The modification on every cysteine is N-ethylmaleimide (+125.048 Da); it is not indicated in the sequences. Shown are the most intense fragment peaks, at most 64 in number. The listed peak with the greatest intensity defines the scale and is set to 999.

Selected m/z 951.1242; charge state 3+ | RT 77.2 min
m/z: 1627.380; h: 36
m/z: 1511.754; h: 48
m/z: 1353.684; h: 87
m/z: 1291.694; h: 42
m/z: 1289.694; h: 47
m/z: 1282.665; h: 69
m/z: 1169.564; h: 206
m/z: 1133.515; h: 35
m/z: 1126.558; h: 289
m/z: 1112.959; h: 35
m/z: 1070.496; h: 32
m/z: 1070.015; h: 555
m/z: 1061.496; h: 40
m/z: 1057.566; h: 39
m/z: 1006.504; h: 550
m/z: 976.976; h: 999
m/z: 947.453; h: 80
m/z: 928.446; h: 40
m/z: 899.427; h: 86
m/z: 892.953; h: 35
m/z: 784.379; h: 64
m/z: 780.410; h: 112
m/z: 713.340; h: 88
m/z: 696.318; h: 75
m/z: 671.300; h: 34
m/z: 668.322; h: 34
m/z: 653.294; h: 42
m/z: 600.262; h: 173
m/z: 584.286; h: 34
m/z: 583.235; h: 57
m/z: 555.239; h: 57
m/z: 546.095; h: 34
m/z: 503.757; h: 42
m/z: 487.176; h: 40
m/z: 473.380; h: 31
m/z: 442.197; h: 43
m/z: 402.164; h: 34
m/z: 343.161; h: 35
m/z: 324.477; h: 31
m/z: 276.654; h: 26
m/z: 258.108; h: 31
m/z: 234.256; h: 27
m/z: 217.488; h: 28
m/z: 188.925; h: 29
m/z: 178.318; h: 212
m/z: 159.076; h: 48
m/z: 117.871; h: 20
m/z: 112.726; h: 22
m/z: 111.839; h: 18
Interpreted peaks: 976.976 [y19++], 1070.015 [y20++], 1006.504 [y9], 1126.558 [y21++], 1169.564 [y10], 600.262 [b6], 780.410 [y7], 713.340 [b7], 1353.684 [y12], 899.427 [b8], 696.318 [b7-NH3], 1282.665 [y11], 583.235 [b6-NH3], 159.076 [a2], 1511.754 [y14], 503.757 [y9++], 1061.496 [y20-NH3++], 928.446 [y18++], 487.176 [b5], 343.161 [int DNI], 584.286 [y5], 258.108 [b3]
Peptide call: DAADNILWPATGDSAALYPEPVHNTGR
Confidence: firm
Molecular formula: C125H187N35O42
Error: -2.3 ppm
Share of listed intensity explained: 76%
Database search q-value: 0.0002
Measured neutral mass: 2850.351 Da

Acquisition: Species in the dataset: Yarrowia lipolytica and Rhodotorula toruloides. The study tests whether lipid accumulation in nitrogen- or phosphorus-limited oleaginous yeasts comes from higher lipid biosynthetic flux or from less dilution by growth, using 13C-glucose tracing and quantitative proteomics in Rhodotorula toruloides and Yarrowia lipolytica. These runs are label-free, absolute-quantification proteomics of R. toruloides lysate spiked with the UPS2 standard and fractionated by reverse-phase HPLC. Experimental condition: strain: IFO0880; material: cells; method: label-free data-dependent acquisition, Orbitrap Fusion Lumos. Protein digestion was performed with trypsin. The spectra were recorded with HCD fragmentation.